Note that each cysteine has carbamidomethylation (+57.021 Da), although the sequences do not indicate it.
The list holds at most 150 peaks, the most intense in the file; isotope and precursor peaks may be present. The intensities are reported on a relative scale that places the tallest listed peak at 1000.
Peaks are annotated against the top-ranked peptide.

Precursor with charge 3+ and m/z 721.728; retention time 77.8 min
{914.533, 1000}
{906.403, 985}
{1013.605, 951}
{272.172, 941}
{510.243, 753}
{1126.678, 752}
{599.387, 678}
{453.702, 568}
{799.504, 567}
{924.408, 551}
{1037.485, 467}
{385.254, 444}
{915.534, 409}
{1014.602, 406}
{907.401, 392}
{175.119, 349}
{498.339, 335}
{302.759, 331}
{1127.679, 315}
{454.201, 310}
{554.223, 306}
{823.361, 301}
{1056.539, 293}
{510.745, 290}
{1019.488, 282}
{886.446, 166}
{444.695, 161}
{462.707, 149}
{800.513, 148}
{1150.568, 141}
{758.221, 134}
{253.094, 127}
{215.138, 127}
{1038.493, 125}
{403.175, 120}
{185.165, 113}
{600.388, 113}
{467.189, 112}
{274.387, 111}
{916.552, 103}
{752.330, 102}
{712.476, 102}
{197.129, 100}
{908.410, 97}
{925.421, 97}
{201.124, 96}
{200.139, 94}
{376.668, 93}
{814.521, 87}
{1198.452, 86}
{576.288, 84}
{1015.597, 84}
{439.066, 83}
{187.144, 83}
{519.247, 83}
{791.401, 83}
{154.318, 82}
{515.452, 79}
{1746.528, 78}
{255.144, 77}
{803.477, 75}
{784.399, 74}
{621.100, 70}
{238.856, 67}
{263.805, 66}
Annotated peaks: 175.12 -> y_1 | 187.14 -> internal TI-CO | 197.13 -> internal TI-H2O | 201.12 -> internal SL | 215.14 -> internal TI | 253.09 -> b_2 | 255.14 -> y_2-NH3 | 272.17 -> y_2 | 376.67 -> b_7(2+) | 385.25 -> y_3 | 403.18 -> b_8-H2O(2+) | 453.70 -> b_9-H2O(2+) | 454.20 -> b_9-H2O(2+) isotope | 462.71 -> b_9(2+) | 467.19 -> b_4 | 498.34 -> y_4 | 510.24 -> b_10-H2O(2+) | 510.75 -> b_10-H2O(2+) isotope | 519.25 -> b_10(2+) | 554.22 -> b_5 | 599.39 -> y_5 | 600.39 -> y_5 isotope | 712.48 -> y_6 | 752.33 -> b_7 | 799.50 -> y_7 | 800.51 -> y_7 isotope | 823.36 -> b_8 | 906.40 -> b_9-H2O | 907.40 -> b_9-H2O isotope | 908.41 -> b_9-H2O 2nd isotope | 914.53 -> y_8 | 915.53 -> y_8 isotope | 924.41 -> b_9 | 1013.61 -> y_9 | 1014.60 -> y_9 isotope | 1015.60 -> y_9 2nd isotope | 1019.49 -> b_10-H2O | 1037.49 -> b_10 | 1038.49 -> b_10 isotope | 1126.68 -> y_10 | 1127.68 -> y_10 isotope | 1150.57 -> b_11
Suggested sequence: HDVDSPTATILVDSLTLIPR
Match probability: 0.99
Other contenders: -
PTMs: none
Monoisotopic mass: 2162.1583 Da
Explained intensity: 85%
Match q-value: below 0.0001
From protein: Laminin subunit beta-1 (LanB1, P11046)
Residues: 712-731
Species: Drosophila melanogaster
Order taken from the database: H1-D2, V3-D4, P6-T7

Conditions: Sample from Drosophila melanogaster. The peptides result from digestion with trypsin. Precursors were fragmented using HCD; instrument: Q Exactive HF.